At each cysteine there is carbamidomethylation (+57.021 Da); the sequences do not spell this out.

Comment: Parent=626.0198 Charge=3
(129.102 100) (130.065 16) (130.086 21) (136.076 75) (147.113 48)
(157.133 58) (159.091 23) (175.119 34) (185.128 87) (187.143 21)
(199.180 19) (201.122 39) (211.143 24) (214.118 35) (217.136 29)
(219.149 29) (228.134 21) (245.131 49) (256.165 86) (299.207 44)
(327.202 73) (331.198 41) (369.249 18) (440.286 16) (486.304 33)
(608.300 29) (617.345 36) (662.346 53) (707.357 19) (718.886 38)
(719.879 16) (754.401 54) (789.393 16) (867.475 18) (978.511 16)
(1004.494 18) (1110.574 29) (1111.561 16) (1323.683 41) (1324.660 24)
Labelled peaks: 129.102 y1-H2O, 130.086 y1-NH3, 147.113 y1, 157.133 a2, 185.128 b2, 214.118 int(AAA), 228.134 int(LGG), 256.165 b3, 299.207 a4, 327.202 b4, 369.249 int(AAIL), 440.286 b5, 486.304 y5, 617.345 y6, 662.346 y13^2, 718.886 y14^2, 754.401 y7, 978.511 y9-NH3, 1110.574 y10, 1323.683 y13
Putative peptide: LAAAILGGVDQIHMGPGKK [99%]
Mods: none | Chemical formula: C83H142N24O23S | Theoretical neutral mass: 1875.0400 Da | Share of listed intensity explained: 62% | Cleavages seen: 10 of 18 | Neutral mass: 1875.038 Da | Residues the ladder does not order: L1-A2, G7-V9, D10-I12, G15-K18

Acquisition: Derived from Dreissena polymorpha. Digested with trypsin. Instrument = Q Exactive.